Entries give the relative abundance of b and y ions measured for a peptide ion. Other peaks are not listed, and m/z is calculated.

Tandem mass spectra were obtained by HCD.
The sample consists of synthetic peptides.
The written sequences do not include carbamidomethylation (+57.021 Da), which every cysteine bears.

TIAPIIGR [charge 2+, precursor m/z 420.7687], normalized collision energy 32
Mz 175.119, i 11, ion y1+; Mz 215.139, i 63, ion b2+; Mz 232.140, i 3, ion y2+; Mz 278.184, i 41, ion y5++; Mz 286.176, i 12, ion b3+; Mz 313.703, i 7, ion y6++; Mz 345.224, i 14, ion y3+; Mz 383.229, i 1, ion b4+
Mz 458.309, i 13, ion y4+; Mz 496.313, i 1, ion b5+; Mz 555.361, i 74, ion y5+; Mz 609.397, i 1, ion b6+; Mz 626.398, i 100, ion y6+; Mz 739.482, i 3, ion y7+

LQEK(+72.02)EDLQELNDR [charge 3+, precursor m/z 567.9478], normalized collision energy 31
Mz 175.119, i 47, ion y1+; Mz 242.150, i 29, ion b2+; Mz 259.140, i 4, ion y4++; Mz 290.146, i 7, ion y2+; Mz 350.679, i 4, ion b5++; Mz 371.193, i 14, ion b3+; Mz 387.691, i 1, ion y6++; Mz 404.189, i 50, ion y3+
Mz 408.193, i 10, ion b6++; Mz 464.735, i 1, ion b7++; Mz 517.273, i 55, ion y4+; Mz 528.764, i 2, ion b8++; Mz 571.309, i 20, ion b4+; Mz 593.285, i 4, ion b9++; Mz 646.315, i 100, ion y5+; Mz 666.326, i 3, ion y10++
Mz 700.351, i 10, ion b5+; Mz 774.374, i 46, ion y6+; Mz 815.378, i 59, ion b6+; Mz 887.458, i 1, ion y7+; Mz 928.462, i 8, ion b7+; Mz 1002.485, i 6, ion y8+; Mz 1056.521, i 1, ion b8+; Mz 1131.528, i 1, ion y9+
Mz 1185.563, i 3, ion b9+

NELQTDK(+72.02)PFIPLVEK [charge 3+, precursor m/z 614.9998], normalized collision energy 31
Mz 147.113, i 13, ion y1+; Mz 244.093, i 40, ion b2+; Mz 276.155, i 16, ion y2+; Mz 293.184, i 9, ion y5++; Mz 357.177, i 41, ion b3+; Mz 375.224, i 18, ion y3+; Mz 451.217, i 3, ion b7++; Mz 471.787, i 22, ion y8++
Mz 485.235, i 13, ion b4+; Mz 488.308, i 4, ion y4+; Mz 499.743, i 4, ion b8++; Mz 571.845, i 2, ion y9++; Mz 585.361, i 100, ion y5+; Mz 586.283, i 6, ion b5+; Mz 629.358, i 1, ion y10++; Mz 698.445, i 21, ion y6+
Mz 701.310, i 10, ion b6+; Mz 784.422, i 1, ion b13++; Mz 845.513, i 20, ion y7+; Mz 901.426, i 11, ion b7+; Mz 942.566, i 52, ion y8+; Mz 998.479, i 2, ion b8+; Mz 1142.682, i 1, ion y9+; Mz 1145.547, i 1, ion b9+
Mz 1257.709, i 1, ion y10+; Mz 1258.631, i 1, ion b10+; Mz 1358.757, i 2, ion y11+